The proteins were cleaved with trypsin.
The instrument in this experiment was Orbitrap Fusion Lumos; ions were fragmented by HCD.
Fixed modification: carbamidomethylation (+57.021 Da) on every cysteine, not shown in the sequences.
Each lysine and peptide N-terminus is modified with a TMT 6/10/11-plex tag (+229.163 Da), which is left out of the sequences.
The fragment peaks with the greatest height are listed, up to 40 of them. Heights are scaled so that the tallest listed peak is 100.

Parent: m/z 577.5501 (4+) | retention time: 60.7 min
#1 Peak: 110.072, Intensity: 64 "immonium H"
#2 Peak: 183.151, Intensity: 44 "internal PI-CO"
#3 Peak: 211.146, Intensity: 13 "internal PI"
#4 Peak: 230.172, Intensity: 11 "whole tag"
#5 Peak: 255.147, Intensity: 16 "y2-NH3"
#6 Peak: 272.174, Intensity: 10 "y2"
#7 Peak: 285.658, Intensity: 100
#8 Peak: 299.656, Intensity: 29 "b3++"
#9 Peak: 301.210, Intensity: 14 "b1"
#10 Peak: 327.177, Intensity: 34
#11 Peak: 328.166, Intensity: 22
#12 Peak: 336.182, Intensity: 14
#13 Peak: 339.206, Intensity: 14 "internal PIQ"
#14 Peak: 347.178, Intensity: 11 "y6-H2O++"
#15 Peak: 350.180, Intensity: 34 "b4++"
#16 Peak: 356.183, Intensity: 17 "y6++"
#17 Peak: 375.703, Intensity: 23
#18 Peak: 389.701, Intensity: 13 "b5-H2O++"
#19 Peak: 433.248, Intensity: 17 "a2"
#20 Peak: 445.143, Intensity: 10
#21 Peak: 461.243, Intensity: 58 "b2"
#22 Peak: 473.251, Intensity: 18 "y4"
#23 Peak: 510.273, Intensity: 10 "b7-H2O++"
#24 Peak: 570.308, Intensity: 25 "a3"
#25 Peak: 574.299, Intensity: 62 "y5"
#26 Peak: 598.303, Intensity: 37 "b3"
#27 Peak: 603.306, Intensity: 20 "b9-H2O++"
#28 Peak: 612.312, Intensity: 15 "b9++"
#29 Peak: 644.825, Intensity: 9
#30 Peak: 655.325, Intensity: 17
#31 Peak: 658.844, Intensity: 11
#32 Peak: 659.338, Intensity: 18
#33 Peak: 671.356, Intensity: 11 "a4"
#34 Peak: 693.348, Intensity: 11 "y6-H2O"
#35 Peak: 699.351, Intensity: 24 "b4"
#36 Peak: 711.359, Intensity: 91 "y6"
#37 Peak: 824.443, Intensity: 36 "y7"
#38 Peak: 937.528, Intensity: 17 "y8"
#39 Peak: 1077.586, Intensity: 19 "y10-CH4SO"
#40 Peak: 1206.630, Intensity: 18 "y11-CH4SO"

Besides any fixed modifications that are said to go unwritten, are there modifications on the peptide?
Yes. Modification(s): oxidation on M10.

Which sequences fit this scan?
#1 ACHTPIQEGM(+15.99)IIHTNSPR, probability 99%